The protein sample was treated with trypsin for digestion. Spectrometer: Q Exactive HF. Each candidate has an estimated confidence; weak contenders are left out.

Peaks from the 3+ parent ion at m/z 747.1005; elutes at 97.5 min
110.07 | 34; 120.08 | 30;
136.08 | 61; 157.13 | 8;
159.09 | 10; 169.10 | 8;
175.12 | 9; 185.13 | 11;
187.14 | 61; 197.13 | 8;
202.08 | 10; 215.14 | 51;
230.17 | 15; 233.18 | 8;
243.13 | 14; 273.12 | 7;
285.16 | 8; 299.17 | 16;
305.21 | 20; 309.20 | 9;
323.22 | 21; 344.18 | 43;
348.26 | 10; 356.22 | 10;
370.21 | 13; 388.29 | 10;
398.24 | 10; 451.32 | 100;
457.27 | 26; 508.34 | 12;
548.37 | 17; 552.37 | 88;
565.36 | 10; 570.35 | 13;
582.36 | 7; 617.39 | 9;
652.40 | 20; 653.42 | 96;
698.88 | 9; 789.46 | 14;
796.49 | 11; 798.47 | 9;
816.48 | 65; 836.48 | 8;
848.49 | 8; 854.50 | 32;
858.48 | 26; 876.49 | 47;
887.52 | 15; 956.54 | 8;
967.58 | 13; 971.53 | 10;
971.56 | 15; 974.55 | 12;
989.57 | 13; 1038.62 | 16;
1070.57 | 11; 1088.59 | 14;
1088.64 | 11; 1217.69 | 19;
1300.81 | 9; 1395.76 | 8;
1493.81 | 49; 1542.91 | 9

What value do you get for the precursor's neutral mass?
It comes to 2238.280 Da, via (m/z − 1.00728) × 3.

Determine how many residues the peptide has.
18 residues.

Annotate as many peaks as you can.
y1 451.32, y3 653.42, y2 552.37, y4 816.48, Imm-Y 136.08, a2 187.14, b2 215.14, b3 344.18, b8 854.50, b4 457.27, tag ion 305.21, b10 1038.62, internal NAI 299.17, y5 887.52, internal LE 243.13, y7 1088.59, internal NAIA 370.21, b5 570.35, b9 967.58, y6 974.55, internal AI 185.13, y7-H2O 1070.57, internal NS 202.08, internal LEL 356.22, internal LVNA 398.24, y4-H2O 798.47, internal AI-CO 157.13, internal VNA 285.16, b2-H2O 197.13, b8-H2O 836.48, y6-H2O 956.54, internal NSA 273.12

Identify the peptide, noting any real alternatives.
1) TLELLVNAIAINSAYTTK[TMTpro]	99%

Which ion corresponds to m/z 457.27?
Identity of m/z 457.27: b4 - the first 4 residues (TLEL), charge 1+.

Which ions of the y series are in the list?
y1, y2, y3, y4, y5, y6 and y7.